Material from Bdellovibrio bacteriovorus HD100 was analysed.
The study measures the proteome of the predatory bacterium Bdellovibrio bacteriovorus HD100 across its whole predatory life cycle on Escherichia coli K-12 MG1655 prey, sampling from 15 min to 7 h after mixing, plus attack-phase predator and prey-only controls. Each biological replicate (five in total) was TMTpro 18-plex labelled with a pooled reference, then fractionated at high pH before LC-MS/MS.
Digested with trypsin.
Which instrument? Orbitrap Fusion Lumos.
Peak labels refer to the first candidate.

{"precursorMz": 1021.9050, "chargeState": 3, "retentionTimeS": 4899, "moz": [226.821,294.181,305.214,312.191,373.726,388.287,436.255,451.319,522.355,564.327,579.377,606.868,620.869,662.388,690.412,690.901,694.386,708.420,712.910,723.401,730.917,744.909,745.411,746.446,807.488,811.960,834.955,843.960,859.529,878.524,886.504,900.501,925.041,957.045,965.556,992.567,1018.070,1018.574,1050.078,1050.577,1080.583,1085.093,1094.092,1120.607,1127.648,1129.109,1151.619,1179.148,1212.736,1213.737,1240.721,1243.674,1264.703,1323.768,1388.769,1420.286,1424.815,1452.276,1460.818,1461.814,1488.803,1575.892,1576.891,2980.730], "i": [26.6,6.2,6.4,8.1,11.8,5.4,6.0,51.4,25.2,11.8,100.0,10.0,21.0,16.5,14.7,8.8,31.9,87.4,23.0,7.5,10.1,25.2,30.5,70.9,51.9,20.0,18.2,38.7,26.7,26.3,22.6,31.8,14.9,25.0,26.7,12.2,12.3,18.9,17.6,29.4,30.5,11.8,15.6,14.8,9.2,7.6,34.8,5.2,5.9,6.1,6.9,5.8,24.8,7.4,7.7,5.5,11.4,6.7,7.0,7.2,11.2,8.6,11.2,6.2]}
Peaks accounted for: y1 +K(tmtpro) at 451.319, y2 +A at 522.355, y3 +G at 579.377, y4 +E at 708.420, y5 +V at 807.488, y6 +A at 878.524, y7 +S at 965.556, y8 +D at 1080.583, y9 +A at 1151.619, y10 +L at 1264.703, y13 +PTI at 1575.892, b4 at 746.446, b4++ at 373.726, b5 +L at 859.529, b8 +PGN at 1127.648, b8++ at 564.327, b9 +L at 1240.721, b9++ at 620.869, b10++ +M(ox) at 694.386, b11 +T at 1488.803, b11++ at 744.909, b13++ +PT at 843.960, b14++ +I at 900.501, b15++ +L at 957.045, b16++ +A at 992.567, b17++ +D at 1050.078, b19++ +SA at 1129.109, y4-H2O at 690.412, y12-H2O at 1460.818, y12-NH3 at 1461.814, y12-H2O++ at 730.917, y19-H2O++ at 1094.092, b10-CH4SO at 1323.768, b11-CH4SO at 1424.815, b13-H2O++ at 834.955, a9 at 1212.736, PTI-H2O internal at 294.181, PTI internal at 312.191, cleaved tag at 305.214, b11++ isotope at 745.411, b17++ isotope at 1050.577, a9 isotope at 1213.737, y13 isotope at 1576.891
First choice: (tmtpro)-RLGDLPGNLM(ox)TPTILADSAVEGAK(tmtpro) 99%
Formula: C121[13C]14H229N31[15N]4O42S | Monoisotopic mass: 3062.6931 Da | Precursor error: +0.0 ppm | Matched intensity: 80% | Backbone bonds with an ion: 17 of 23 | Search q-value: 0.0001 | Species: Bdellovibrio bacteriovorus | Measured neutral mass: 3062.693 Da | Residues whose order the peaks leave open: R1-D4, P6-N8, P12-T13